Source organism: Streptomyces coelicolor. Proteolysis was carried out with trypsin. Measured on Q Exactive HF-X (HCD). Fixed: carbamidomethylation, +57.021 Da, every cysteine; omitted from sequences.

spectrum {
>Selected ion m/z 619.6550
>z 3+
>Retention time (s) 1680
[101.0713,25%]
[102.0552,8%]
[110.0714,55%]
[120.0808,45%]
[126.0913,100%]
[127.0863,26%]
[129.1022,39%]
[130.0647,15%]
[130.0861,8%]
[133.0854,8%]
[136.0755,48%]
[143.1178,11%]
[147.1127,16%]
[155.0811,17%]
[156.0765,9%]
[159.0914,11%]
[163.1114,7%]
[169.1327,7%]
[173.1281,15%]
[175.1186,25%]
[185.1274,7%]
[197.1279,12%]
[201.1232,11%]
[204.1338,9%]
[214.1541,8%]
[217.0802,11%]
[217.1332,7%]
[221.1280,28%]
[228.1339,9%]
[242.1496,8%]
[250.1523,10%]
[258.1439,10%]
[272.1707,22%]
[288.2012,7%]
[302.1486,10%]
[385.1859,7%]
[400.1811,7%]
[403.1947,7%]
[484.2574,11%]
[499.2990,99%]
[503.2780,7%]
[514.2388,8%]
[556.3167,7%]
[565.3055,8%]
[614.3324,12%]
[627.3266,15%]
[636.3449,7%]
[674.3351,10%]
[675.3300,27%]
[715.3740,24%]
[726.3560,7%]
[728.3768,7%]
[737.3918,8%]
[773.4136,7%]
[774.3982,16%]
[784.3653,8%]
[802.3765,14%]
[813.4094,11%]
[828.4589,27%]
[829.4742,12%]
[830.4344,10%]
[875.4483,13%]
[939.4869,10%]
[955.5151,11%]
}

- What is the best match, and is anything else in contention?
    GPFTVGDQVQLTDPK[+42.0106]GR: secure

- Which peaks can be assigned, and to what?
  [(101.07, "imm. Q"), (120.08, "imm. F"), (126.09, "imm. K(ac)-NH3"), (127.09, "a2"), (143.12, "imm. K(ac)"), (155.08, "b2"), (175.12, "y1"), (250.15, "y4++"), (258.14, "internal-TVG"), (302.15, "b3"), (385.19, "b4-H2O"), (400.18, "internal-VGDQ"), (403.19, "b4"), (484.26, "b5-H2O"), (499.30, "y4"), (614.33, "y5"), (715.37, "y6"), (784.37, "b8-H2O"), (802.38, "b8"), (813.41, "b15++"), (828.46, "y7"), (939.49, "y8-NH3")]

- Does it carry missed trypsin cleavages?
  None were missed.

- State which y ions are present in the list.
  y1, y4, y5, y6 and y7.